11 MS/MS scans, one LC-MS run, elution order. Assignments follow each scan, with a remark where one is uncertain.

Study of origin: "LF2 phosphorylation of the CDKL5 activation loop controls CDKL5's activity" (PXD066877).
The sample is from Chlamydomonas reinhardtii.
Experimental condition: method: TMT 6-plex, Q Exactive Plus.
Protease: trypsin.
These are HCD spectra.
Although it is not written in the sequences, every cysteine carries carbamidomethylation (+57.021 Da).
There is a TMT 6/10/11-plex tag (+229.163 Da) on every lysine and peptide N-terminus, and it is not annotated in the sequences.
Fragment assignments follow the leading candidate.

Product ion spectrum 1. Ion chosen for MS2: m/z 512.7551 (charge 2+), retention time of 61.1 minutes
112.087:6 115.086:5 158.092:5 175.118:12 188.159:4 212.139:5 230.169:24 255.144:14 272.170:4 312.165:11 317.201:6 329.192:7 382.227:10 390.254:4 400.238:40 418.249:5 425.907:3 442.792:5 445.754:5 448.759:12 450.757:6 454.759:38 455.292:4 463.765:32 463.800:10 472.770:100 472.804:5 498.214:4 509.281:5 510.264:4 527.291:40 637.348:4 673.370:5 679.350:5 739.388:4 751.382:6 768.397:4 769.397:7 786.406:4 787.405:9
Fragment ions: 175.118 y1; 272.170 y2; 329.192 y3; 527.291 y5; 317.201 b1; 498.214 b2; 158.092 y1-NH3; 255.144 y2-NH3; 312.165 y3-NH3; 509.281 y5-H2O; 510.264 y5-NH3; 400.238 b2-H3PO4; 463.765 p-H3PO4²⁺; 112.087 R-NH3 immonium; 230.169 intact tag
Match: ST[+79.9663]PTGPR
Confidence in the match: near certain
Molecular formula: C37[13C]4H71N11[15N]O16P
Mass error: +0.3 ppm
Bond coverage: 5 of 6
Measured neutral mass: 1023.496 Da

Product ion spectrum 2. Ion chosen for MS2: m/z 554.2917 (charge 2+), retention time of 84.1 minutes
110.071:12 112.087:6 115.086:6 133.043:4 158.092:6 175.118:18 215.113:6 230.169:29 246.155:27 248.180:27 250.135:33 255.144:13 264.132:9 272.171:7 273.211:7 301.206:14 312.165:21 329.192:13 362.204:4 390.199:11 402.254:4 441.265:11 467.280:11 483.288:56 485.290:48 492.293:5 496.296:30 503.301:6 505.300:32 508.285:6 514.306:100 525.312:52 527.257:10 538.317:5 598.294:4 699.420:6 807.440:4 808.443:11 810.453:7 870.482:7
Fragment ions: 175.118 y1; 272.171 y2; 329.192 y3; 525.312 y5; 301.206 b1; 402.254 b2; 158.092 y1-NH3; 255.144 y2-NH3; 312.165 y3-NH3; 508.285 y5-NH3; 485.290 b3-H3PO4; 273.211 a1; 505.300 p-H3PO4²⁺; 112.087 R-NH3 immonium; 230.169 intact tag
Match: ATT[+79.9663]PVGPR
Confidence in the match: near certain
Molecular formula: C42[13C]4H80N12[15N]O16P
Mass error: +0.0 ppm
Bond coverage: 6 of 7
Measured neutral mass: 1106.569 Da

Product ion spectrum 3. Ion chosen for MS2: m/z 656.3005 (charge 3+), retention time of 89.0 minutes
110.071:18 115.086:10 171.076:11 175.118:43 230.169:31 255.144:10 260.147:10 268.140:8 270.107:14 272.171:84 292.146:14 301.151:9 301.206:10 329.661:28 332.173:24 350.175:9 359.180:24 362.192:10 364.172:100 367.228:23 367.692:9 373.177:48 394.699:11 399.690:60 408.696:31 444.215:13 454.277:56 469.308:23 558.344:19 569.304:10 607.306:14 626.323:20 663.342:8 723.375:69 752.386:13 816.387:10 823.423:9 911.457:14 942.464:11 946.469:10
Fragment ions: 175.118 y1; 272.171 y2; 367.228 b1; 301.151 b3²⁺; 329.661 b4²⁺; 373.177 b5²⁺; 816.387 b6; 408.696 b6²⁺; 444.215 b7²⁺; 255.144 y2-NH3; 454.277 y4-H3PO4; 569.304 y5-H3PO4; 626.323 y6-H3PO4; 723.375 y7-H3PO4; 362.192 y7-H3PO4²⁺; 911.457 y9-H3PO4; 292.146 b3-H2O²⁺; 364.172 b5-H2O²⁺; 752.386 b6-CH4SO; 399.690 b6-H2O²⁺; 823.423 b7-CH4SO; 270.107 internal PGD; 110.071 H immonium; 230.169 intact tag
Match: HSM[+15.9949]GSAAASTPGDIS[+79.9663]PR
Confidence in the match: near certain
Molecular formula: C74[13C]4H129N23[15N]O31PS
Mass error: -1.1 ppm
Bond coverage: 8 of 16
Measured neutral mass: 1965.880 Da

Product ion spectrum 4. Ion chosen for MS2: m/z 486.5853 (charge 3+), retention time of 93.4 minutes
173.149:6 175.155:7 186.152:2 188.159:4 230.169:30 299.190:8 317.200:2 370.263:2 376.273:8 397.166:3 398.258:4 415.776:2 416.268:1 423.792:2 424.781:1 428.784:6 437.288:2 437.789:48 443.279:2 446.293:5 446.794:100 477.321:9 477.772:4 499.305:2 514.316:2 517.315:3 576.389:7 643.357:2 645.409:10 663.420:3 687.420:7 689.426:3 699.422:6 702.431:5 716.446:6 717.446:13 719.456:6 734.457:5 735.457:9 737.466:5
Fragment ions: 376.273 y1; 443.279 b3; 514.316 b4; 643.357 b5; 416.268 y2-NH3; 230.169 intact tag
Match: AAAAEAS[+79.9663]GSGK
Confidence in the match: toss-up
Also possible: AAAAEASGS[+79.9663]GK (long shot)
Too few site-determining ions to place the modification firmly.
Measured neutral mass: 1456.734 Da

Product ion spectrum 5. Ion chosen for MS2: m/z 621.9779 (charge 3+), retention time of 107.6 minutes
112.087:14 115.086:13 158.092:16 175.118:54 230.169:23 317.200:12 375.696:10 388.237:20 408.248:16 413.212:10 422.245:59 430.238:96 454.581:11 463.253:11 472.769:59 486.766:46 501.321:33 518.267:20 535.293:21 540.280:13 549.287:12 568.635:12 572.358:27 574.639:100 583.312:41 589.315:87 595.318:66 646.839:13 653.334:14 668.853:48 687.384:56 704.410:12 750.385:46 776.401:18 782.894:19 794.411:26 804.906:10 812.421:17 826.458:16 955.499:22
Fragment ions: 175.118 y1; 430.238 y4; 317.200 b1; 388.237 b2; 501.321 b3; 572.358 b4; 687.384 b5; 422.245 b6²⁺; 486.766 b7²⁺; 535.293 b8²⁺; 158.092 y1-NH3; 413.212 y4-NH3; 794.411 y8-H3PO4; 540.280 y10-H3PO4²⁺; 826.458 b6-NH3; 955.499 b7-NH3; 668.853 b11-H3PO4²⁺; 589.315 p-H3PO4³⁺; 112.087 R-NH3 immonium; 230.169 intact tag
Match: SALADREPPTS[+79.9663]PSAR
Confidence in the match: very likely
Molecular formula: C72[13C]4H128N22[15N]O29P
Mass error: +1.5 ppm
Bond coverage: 10 of 14
Measured neutral mass: 1862.912 Da

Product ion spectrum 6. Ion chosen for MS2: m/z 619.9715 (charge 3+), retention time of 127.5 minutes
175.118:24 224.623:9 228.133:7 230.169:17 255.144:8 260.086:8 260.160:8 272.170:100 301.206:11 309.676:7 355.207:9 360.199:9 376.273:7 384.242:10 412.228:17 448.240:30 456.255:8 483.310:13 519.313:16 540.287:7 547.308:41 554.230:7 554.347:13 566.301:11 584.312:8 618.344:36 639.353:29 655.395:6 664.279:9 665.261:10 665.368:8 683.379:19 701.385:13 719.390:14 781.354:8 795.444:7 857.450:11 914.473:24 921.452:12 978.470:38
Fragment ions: 175.118 y1; 272.170 y2; 554.230 y4; 781.354 y6; 301.206 b1; 448.240 b2; 547.308 b3; 618.344 b4; 719.390 b5; 921.452 b7; 978.470 b8; 255.144 y2-NH3; 355.207 y3-H3PO4; 456.255 y4-H3PO4; 584.312 y5-H3PO4; 664.279 y5-H2O; 665.261 y5-NH3; 683.379 y6-H3PO4; 384.242 b2-CH4SO; 483.310 b3-CH4SO; 554.347 b4-CH4SO; 655.395 b5-CH4SO; 701.385 b5-H2O; 857.450 b7-CH4SO; 914.473 b8-CH4SO; 519.313 a3; 228.133 internal VQ; 260.086 internal SDG; 230.169 intact tag
Match: AM[+15.9949]VATSDGVVQTT[+79.9663]PR
Confidence in the match: near certain
Molecular formula: C71[13C]4H130N20[15N]O29PS
Mass error: +1.1 ppm
Bond coverage: 11 of 14
Measured neutral mass: 1856.893 Da

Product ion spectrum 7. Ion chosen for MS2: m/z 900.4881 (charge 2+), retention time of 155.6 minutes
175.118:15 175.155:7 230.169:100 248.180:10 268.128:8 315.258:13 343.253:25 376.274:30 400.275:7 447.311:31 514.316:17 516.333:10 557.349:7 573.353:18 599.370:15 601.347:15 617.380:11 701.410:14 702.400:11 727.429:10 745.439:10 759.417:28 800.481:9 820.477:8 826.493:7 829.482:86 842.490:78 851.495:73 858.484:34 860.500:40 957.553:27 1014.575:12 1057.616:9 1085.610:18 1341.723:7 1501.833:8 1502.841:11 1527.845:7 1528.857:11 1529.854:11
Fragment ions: 376.274 y1; 447.311 y2; 343.253 b1; 400.275 b2; 514.316 b3; 601.347 b4; 702.400 b5; 759.417 b6; 858.484 b7; 957.553 b8; 1014.575 b9; 1085.610 b10; 516.333 y3-H3PO4; 617.380 y4-H3PO4; 745.439 y6-H3PO4; 315.258 a1; 573.353 a4; 1057.616 a10; 851.495 p-H3PO4²⁺; 230.169 intact tag
Match: LGNSTGVVGATS[+79.9663]AK
Confidence in the match: very likely
Molecular formula: C68[13C]8H133N18[15N]2O27P
Mass error: +1.2 ppm
Bond coverage: 12 of 13
Measured neutral mass: 1798.962 Da

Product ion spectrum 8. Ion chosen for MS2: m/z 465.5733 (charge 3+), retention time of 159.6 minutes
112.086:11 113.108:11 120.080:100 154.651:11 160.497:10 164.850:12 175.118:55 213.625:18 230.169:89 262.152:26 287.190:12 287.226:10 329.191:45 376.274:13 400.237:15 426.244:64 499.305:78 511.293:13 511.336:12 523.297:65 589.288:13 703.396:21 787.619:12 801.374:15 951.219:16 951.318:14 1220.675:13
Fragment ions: 175.118 y1; 329.191 y3; 426.244 y4; 213.625 y4²⁺; 523.297 y5; 262.152 y5²⁺; 801.374 b5; 400.237 b2-H3PO4; 499.305 b3-H3PO4; 703.396 b5-H3PO4; 112.086 R-NH3 immonium; 120.080 F immonium; 230.169 intact tag
Match: TS[+79.9663]VFGAPPPGR
Confidence in the match: likely
Also possible: T[+79.9663]SVFGAPPPGR (long shot)
Too few site-determining ions to place the modification firmly.
Measured neutral mass: 1393.698 Da

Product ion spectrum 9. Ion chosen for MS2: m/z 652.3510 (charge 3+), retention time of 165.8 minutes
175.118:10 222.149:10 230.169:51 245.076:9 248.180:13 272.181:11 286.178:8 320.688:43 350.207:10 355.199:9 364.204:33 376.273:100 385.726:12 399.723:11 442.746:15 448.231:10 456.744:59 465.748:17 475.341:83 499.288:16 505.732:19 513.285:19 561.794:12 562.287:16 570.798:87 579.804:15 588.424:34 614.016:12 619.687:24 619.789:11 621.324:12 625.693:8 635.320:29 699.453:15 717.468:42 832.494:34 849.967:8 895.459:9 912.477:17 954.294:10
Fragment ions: 376.273 y1; 475.341 y2; 588.424 y3; 717.468 y4; 832.494 y5; 222.149 b2²⁺; 286.178 b3²⁺; 505.732 b7²⁺; 619.789 b9²⁺; 699.453 y4-H2O; 320.688 b4-H3PO4²⁺; 364.204 b5-H3PO4²⁺; 399.723 b6-H3PO4²⁺; 912.477 b7-H3PO4; 456.744 b7-H3PO4²⁺; 513.285 b8-H3PO4²⁺; 570.798 b9-H3PO4²⁺; 635.320 b10-H3PO4²⁺; 619.687 p-H3PO4³⁺; 245.076 internal DE; 230.169 intact tag
Match: RGQS[+79.9663]SANLDELVK
Confidence in the match: very likely
Also possible: RGQSS[+79.9663]ANLDELVK (long shot)
Too few site-determining ions to place the modification firmly.
Molecular formula: C74[13C]8H142N21[15N]2O29P
Mass error: +1.1 ppm
Bond coverage: 8 of 12
Measured neutral mass: 1954.031 Da

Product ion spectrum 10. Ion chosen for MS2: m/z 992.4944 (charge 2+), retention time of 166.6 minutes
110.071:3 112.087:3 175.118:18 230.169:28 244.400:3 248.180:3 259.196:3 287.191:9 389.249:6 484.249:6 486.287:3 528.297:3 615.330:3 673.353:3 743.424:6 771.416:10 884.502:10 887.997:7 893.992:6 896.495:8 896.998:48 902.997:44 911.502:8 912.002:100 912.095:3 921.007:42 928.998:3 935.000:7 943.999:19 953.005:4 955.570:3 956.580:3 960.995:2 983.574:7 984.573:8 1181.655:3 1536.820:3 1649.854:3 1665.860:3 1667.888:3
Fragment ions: 175.118 y1; 389.249 y3; 287.191 b1; 528.297 b4; 615.330 b5; 771.416 b7; 884.502 b8; 983.574 b9; 259.196 a1; 743.424 a7; 955.570 a9; 112.087 R-NH3 immonium; 230.169 intact tag; 956.580 a9 13C; 984.573 b9 13C
Match: GPSGSGVLVM[+15.9949]GGPSS[+79.9663]LTR
Confidence in the match: toss-up
Also possible: GPSGSGVLVM[+15.9949]GGPS[+79.9663]SLTR (long shot)
Too few site-determining ions to place the modification firmly.
Measured neutral mass: 1982.974 Da

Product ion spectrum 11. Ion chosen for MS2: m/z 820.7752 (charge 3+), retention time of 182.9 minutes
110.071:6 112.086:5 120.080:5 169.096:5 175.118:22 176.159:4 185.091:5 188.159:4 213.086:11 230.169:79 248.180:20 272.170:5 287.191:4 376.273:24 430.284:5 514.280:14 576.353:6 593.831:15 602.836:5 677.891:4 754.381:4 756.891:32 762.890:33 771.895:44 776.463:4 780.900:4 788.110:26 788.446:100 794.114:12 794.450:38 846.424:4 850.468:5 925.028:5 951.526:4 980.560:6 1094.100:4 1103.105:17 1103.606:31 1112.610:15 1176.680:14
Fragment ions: 376.273 y1; 576.353 y3; 776.463 y5; 980.560 y7; 1176.680 y9; 925.028 y15²⁺; 287.191 b1; 514.280 b4-H3PO4; 593.831 b10-H3PO4²⁺; 788.110 p-H3PO4³⁺; 120.080 F immonium; 230.169 intact tag
Match: GTGS[+79.9663]GSGGGKPVGFSLAEK
Confidence in the match: toss-up
Also possible: GT[+79.9663]GSGSGGGKPVGFSLAEK (long shot); GTGSGS[+79.9663]GGGKPVGFSLAEK (long shot)
Too few site-determining ions to place the modification firmly.
Measured neutral mass: 2459.304 Da